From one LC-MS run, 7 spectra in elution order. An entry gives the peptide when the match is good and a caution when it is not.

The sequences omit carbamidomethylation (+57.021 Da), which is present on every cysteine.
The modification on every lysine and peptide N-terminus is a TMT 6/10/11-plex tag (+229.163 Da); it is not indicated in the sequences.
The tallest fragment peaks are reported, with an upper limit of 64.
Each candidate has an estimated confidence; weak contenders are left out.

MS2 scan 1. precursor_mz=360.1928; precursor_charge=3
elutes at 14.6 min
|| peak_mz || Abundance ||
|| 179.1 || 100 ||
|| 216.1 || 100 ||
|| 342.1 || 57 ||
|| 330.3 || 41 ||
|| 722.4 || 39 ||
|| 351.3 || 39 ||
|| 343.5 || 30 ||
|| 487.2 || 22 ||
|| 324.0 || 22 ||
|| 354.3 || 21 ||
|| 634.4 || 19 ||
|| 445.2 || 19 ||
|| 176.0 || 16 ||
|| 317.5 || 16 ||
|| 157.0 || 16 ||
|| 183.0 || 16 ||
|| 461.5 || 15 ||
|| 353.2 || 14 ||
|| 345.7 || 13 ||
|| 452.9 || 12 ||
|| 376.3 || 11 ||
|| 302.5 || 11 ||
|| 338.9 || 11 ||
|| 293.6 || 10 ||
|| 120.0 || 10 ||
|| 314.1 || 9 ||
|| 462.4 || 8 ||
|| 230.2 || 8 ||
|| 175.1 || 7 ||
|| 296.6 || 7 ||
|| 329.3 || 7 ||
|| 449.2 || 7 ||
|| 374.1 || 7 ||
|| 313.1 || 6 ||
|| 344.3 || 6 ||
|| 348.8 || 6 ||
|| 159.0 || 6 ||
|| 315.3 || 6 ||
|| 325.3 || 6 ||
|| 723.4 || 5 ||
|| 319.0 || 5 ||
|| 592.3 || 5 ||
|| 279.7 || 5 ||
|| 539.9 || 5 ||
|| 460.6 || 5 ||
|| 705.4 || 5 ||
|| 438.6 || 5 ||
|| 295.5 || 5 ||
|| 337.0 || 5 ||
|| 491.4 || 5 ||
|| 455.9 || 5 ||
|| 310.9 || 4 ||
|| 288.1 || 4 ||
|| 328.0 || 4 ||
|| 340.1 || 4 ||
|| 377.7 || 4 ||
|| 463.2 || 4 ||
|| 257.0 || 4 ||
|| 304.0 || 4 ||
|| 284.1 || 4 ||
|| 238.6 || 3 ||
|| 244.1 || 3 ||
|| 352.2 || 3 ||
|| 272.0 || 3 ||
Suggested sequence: SAVCGGAAR picked at isotope +1 [weak, 60%] / something unlisted [weak, 40%]
Fragment annotation:
y5++: 216.1
precursor-H2O+++: 354.3
y3 or b1: 317.5
b5++: 353.2
y7++: 345.7

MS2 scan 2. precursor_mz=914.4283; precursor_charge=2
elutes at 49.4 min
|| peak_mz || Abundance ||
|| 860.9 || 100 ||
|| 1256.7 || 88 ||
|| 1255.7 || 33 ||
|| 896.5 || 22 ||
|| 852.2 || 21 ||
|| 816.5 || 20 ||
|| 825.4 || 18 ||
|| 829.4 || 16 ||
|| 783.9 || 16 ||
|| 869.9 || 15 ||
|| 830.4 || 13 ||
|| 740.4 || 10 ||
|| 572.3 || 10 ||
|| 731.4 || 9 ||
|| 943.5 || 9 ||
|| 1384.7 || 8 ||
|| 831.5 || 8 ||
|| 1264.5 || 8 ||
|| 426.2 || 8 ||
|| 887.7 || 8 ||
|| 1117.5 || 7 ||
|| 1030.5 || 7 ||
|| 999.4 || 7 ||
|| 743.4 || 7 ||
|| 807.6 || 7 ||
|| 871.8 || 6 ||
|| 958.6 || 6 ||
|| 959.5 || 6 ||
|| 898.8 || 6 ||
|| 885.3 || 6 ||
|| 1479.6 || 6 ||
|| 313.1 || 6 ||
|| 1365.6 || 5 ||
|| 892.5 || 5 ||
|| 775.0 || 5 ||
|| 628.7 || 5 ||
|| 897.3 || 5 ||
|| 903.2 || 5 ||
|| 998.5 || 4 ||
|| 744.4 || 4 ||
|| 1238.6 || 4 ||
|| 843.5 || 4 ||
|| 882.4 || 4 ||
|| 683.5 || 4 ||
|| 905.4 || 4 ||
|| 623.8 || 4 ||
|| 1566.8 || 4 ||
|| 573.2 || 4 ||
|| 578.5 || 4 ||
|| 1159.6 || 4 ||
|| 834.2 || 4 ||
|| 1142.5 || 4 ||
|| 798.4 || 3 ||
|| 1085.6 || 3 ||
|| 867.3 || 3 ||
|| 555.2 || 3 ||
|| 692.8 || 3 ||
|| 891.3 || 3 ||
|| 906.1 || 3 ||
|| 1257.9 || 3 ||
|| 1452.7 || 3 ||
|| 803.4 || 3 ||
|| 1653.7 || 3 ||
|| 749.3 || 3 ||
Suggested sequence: LEEDINSSM[+15.9949]TNSTAA [strong, 90%]
Calculated monoisotopic mass: 1826.8407 Da
Precursor error: +0.7 ppm
Residues the ladder does not order: L1-I5, T13-A15
Fragment annotation:
b5: 829.4
b6: 943.5
b9: 1264.5
b8: 1117.5
b7: 1030.5
y10: 999.4
y9: 885.3
b11: 1479.6
b10: 1365.6
precursor-H2O++: 905.4
b12: 1566.8
y8: 798.4
y9-H2O: 867.3

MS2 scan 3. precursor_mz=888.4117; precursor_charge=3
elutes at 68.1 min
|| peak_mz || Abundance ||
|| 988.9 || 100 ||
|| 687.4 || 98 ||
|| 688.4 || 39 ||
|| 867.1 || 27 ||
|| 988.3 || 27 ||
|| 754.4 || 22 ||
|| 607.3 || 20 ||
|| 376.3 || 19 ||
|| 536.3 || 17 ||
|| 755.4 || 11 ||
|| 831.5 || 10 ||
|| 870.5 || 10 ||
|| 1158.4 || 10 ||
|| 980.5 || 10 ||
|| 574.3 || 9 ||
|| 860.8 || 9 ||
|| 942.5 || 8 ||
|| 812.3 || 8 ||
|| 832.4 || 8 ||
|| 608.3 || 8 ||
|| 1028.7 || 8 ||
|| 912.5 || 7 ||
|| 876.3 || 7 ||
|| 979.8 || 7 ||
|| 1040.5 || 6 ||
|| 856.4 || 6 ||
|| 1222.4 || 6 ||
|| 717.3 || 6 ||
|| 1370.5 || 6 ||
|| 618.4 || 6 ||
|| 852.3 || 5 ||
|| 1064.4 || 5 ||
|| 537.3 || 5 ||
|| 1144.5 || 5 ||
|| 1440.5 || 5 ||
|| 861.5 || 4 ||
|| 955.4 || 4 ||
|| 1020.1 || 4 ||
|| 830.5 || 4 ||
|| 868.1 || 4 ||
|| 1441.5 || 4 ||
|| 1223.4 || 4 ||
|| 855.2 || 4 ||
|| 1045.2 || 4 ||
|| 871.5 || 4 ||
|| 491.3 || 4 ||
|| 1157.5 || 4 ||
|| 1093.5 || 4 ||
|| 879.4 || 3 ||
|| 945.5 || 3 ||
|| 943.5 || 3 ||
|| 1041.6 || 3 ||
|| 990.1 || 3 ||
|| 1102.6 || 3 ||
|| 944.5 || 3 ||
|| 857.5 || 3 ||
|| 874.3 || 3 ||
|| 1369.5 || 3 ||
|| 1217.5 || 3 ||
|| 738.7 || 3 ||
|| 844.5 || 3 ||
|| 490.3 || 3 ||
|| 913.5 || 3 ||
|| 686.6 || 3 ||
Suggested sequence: SQEIPQQM[+15.9949]N[+0.9840]GSDCGMFACK [moderate, 70%] / SQEIPQQM[+15.9949]NGSDCGMFACK picked at isotope +1 [very weak, 15%]
Fragment annotation for the first candidate:
y15++: 988.9
b4: 687.4
b4 isotope: 688.4
y4: 754.4
y3: 607.3
y1: 376.3
y2: 536.3
y4 isotope: 755.4
b3: 574.3
y6: 942.5
y12++: 812.3
y3 isotope: 608.3
b6: 912.5
y13++: 876.3
b7: 1040.5
b13-H2O++: 852.3
y2 isotope: 537.3
b18++: 1144.5
b13++: 861.5
b15++: 955.4
y6 isotope: 943.5
b7 isotope: 1041.6
y7: 1102.6
y8: 1217.5
b6 isotope: 913.5

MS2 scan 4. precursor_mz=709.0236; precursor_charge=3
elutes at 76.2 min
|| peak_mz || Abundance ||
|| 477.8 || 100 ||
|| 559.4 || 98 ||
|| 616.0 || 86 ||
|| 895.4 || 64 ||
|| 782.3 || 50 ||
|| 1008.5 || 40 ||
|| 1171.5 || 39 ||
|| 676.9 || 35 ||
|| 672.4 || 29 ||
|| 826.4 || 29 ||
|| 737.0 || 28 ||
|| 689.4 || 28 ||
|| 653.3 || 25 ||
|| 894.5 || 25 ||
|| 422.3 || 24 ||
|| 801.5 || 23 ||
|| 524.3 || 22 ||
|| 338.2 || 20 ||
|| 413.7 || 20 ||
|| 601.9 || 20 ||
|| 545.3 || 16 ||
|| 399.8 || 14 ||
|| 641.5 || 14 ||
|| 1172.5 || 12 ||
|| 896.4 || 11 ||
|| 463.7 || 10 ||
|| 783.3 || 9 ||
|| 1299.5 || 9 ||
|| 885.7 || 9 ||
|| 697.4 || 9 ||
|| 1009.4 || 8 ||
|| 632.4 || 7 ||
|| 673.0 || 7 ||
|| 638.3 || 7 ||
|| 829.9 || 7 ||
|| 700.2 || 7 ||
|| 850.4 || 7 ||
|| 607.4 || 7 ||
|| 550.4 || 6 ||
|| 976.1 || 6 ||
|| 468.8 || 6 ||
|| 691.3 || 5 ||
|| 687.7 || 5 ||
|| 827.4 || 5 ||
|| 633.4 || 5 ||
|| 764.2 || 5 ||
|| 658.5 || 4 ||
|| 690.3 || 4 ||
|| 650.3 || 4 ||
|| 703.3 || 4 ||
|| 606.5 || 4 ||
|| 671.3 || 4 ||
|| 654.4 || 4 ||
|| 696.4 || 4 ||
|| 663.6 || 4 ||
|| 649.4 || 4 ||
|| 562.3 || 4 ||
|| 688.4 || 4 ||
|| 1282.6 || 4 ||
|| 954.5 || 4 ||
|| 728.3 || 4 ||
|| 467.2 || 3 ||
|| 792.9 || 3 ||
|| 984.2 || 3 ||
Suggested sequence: PGFTGHQYLLEEGEYR [very strong, 99%]
Calculated monoisotopic mass: 2124.0479 Da
Precursor error: +0.5 ppm
Residues the ladder does not order: P1-T4
Fragment annotation:
b7++: 477.8
b8++: 559.4
b9++: 616.0
y7: 895.4
y6: 782.3
y8: 1008.5
y9: 1171.5
b10++: 672.4
b6: 826.4
b11++: 737.0
b5: 689.4
y5: 653.3
b14++: 894.5
b12++: 801.5
y4: 524.3
y2: 338.2
b6++: 413.7
y10-H2O++: 641.5
y9 isotope: 1172.5
y7 isotope: 896.4
y6 isotope: 783.3
y10: 1299.5
b14-H2O++: 885.7
y8 isotope: 1009.4
b4: 632.4
b13++: 829.9
b8-H2O++: 550.4
b15++: 976.1
b6 isotope: 827.4
y6-H2O: 764.2
b5 isotope: 690.3
y10++: 650.3
b5-H2O: 671.3
y5 isotope: 654.4
y10-NH3: 1282.6
b7: 954.5
y3: 467.2

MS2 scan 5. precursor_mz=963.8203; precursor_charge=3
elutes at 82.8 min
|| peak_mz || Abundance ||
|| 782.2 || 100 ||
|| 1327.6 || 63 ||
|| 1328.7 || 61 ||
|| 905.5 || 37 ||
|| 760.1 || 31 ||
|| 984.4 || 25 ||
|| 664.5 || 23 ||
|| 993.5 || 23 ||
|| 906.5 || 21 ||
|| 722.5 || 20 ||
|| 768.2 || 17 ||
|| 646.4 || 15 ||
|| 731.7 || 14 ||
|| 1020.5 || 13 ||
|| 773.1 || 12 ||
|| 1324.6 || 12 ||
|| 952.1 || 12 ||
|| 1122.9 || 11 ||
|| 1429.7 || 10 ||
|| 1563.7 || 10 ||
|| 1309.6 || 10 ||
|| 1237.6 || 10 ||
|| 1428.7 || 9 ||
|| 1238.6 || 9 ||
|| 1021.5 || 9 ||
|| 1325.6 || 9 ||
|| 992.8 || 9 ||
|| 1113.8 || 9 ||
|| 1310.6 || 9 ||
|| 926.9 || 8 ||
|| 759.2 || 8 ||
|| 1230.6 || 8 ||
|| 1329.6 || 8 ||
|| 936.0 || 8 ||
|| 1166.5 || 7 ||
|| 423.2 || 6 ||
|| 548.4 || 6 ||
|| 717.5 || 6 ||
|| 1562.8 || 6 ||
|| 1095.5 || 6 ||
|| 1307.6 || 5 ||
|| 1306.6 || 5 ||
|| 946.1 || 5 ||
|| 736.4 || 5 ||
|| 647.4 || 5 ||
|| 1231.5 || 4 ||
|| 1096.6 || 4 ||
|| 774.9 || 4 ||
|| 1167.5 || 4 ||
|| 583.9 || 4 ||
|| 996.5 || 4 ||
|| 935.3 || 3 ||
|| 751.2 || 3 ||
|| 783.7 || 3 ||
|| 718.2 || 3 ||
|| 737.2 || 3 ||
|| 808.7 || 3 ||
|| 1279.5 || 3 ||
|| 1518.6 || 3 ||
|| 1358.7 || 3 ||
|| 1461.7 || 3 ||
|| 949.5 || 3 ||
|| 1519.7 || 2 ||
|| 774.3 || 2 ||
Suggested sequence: GSTSSSPYVAASHTPPIN[+0.9840]GSDSILGTR [very strong, 98%]
Calculated monoisotopic mass: 2888.4355 Da
Precursor error: +1.2 ppm
Residues the ladder does not order: G1-S6, P7-Y8, P16-I17, G19-D21, S22-R27
Fragment annotation:
b14++: 782.2
y13: 1327.6
y13 isotope: 1328.7
y9: 905.5
y13++: 664.5
y9 isotope: 906.5
b13-H2O++: 722.5
y6: 646.4
b13++: 731.7
y10: 1020.5
b14-H2O++: 773.1
b12: 1324.6
b21++: 1122.9
y14 isotope: 1429.7
b11: 1237.6
y14: 1428.7
b11 isotope: 1238.6
b12 isotope: 1325.6
b18++: 992.8
b21-H2O++: 1113.8
y12: 1230.6
b10: 1166.5
b14: 1562.8
b9: 1095.5
b12-H2O: 1306.6
b6: 736.4
y6 isotope: 647.4
y12 isotope: 1231.5
b9 isotope: 1096.6
b10 isotope: 1167.5
b8: 996.5
y15++: 783.7
b13: 1461.7

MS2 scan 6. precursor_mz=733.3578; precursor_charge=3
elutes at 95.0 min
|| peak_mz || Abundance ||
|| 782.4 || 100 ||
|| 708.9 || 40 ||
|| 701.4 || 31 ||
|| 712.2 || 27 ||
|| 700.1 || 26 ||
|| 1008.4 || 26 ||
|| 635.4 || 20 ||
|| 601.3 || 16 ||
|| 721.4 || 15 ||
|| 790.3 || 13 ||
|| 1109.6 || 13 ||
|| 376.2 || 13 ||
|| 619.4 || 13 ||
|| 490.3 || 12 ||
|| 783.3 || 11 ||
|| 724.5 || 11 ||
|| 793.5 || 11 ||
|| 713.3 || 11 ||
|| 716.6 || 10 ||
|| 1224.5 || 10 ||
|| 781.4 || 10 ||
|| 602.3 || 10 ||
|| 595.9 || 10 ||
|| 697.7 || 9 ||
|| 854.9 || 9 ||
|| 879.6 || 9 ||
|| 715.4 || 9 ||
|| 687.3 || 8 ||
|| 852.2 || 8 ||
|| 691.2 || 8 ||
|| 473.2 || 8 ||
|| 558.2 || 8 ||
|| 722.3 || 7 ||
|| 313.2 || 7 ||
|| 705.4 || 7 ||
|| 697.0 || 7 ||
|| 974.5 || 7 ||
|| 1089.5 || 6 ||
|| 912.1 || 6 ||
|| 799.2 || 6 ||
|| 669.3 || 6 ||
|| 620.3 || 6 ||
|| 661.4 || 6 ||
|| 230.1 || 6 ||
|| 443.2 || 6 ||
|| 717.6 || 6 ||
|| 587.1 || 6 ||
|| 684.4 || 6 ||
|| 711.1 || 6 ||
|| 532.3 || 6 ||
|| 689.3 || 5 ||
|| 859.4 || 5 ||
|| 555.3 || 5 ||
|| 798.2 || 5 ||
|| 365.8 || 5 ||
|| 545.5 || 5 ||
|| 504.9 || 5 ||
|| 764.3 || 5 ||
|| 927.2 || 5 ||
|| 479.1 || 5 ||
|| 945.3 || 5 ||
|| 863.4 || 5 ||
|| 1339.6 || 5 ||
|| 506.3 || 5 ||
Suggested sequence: IYEFPETDDEE[-18.0106]ENK [weak, 60%] / IYEFPETDD[-18.0106]EEENK [very weak, 15%] / IYEFPETDDE[-18.0106]EENK [very weak, 10%] / something unlisted [very weak, 15%]
Fragment annotation for the first candidate:
b4 or y11++: 782.4
y10++: 708.9
b6: 1008.4
b3: 635.4
y3-H2O: 601.3
b11++: 790.3
b7: 1109.6
y1: 376.2
y3: 619.4
y2: 490.3
b8: 1224.5
b11-H2O++: 781.4
y8++: 595.9
b12++: 854.9
y6: 974.5
y7: 1089.5
b13++: 912.1
y3 isotope: 620.3
b9-H2O++: 661.4
y5: 859.4
b7++: 555.3
y4++: 365.8
b4-H2O: 764.3
b9: 1339.6
b2: 506.3

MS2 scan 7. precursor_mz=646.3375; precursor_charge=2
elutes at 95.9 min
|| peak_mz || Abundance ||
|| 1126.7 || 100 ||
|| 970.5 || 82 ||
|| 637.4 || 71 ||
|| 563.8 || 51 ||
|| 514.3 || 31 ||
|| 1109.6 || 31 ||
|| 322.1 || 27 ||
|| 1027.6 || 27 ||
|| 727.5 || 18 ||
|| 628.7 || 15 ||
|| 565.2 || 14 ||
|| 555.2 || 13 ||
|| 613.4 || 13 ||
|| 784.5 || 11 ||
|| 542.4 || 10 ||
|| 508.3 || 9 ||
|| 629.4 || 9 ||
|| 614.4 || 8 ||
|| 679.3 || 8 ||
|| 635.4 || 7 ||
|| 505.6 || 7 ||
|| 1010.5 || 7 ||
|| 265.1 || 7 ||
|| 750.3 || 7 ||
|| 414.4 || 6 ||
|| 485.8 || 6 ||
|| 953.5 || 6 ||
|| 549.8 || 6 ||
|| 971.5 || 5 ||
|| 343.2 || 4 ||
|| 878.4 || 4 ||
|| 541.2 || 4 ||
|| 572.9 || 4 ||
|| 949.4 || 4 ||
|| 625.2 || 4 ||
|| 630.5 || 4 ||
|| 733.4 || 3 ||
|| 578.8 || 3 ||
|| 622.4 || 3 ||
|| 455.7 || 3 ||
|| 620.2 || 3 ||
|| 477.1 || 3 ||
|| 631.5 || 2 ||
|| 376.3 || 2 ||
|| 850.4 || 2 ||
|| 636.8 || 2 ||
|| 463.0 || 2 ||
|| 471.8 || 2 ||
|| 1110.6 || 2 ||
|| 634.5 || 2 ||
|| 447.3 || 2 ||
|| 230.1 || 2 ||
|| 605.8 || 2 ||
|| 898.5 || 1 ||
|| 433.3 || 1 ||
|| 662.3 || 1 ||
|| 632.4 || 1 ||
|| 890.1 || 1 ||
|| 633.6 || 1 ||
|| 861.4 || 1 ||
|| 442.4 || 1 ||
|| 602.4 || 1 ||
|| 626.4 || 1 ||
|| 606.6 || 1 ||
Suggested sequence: LAQANGWGVM[+15.9949] [very strong, 99%]
Calculated monoisotopic mass: 1290.6593 Da
Precursor error: +0.9 ppm
Residues the ladder does not order: none
Fragment annotation:
b9: 1126.7
b7: 970.5
precursor-H2O++: 637.4
a3: 514.3
b9-NH3: 1109.6
y3: 322.1
b8: 1027.6
b5: 727.5
y5: 565.2
b4: 613.4
b6: 784.5
b3: 542.4
y4: 508.3
y6: 679.3
b8-NH3: 1010.5
y2: 265.1
y7: 750.3
b2: 414.4
b7-NH3: 953.5
b7 isotope: 971.5
b1: 343.2
y8: 878.4
y9: 949.4
y7-NH3: 733.4
b9-NH3 isotope: 1110.6

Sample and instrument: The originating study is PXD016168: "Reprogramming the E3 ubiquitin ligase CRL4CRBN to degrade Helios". Sample origin: Homo sapiens. Experimental condition: run type: fraction series; strain: Jurkat; material: cells; health: T-cell acute lymphoblastic leukemia cell line; time: 4 hours; tmt channels: vehicle (DMSO) x3, ALV1 1 µM, ALV2 1 µM; fraction: 4. Digest: trypsin. The measurements used Orbitrap Fusion Lumos as the mass spectrometer and CID for fragmentation. Fragments were measured at unit resolution, so match them within 0.5 m/z.